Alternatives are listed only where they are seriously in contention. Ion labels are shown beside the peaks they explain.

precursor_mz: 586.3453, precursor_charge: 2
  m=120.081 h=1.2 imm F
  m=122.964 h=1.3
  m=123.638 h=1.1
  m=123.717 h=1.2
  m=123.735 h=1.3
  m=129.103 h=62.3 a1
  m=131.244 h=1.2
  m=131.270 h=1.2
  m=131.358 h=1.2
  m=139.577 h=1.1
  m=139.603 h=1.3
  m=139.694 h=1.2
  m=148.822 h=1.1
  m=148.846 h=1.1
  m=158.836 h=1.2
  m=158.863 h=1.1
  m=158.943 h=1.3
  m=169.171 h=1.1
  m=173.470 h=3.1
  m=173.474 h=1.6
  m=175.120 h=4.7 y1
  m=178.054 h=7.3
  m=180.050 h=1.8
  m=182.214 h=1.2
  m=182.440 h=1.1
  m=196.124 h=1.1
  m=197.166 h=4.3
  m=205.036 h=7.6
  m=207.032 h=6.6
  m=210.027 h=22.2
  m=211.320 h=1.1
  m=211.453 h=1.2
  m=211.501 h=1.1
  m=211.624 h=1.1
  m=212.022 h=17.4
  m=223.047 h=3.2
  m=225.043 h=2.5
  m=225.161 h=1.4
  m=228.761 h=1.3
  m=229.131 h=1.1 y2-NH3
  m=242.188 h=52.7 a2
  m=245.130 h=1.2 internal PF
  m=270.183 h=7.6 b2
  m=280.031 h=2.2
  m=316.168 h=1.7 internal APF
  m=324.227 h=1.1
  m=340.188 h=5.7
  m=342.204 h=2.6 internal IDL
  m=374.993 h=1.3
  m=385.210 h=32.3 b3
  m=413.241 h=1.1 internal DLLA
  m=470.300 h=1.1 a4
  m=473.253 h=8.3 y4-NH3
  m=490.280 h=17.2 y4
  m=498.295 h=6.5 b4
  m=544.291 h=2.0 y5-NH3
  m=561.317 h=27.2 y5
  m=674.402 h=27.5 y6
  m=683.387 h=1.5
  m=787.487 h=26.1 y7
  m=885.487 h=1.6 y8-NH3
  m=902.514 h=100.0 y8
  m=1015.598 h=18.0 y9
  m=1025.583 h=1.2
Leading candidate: (+57.02)-VIDLLAPFAR
Probability: 85%
Theoretical neutral mass: 1170.6761 Da
Mass error: -0.0 ppm
Intensity explained: 77%
Bonds covered: 7 of 9
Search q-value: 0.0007
Organism: Kuenenia stuttgartiensis
Measured neutral mass: 1170.676 Da
Order taken from the database: P7-A9

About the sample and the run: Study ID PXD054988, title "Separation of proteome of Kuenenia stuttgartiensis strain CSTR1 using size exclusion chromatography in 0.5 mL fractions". Sample organism: Candidatus Kuenenia stuttgartensis. Recorded for this sample: run type: fraction series; strain: CSTR1; material: cell extract; extract: size exclusion fraction F18 (0.5 mL); fraction: F18. The digesting enzyme was trypsin. Fragmentation by HCD; spectra measured on Orbitrap Fusion.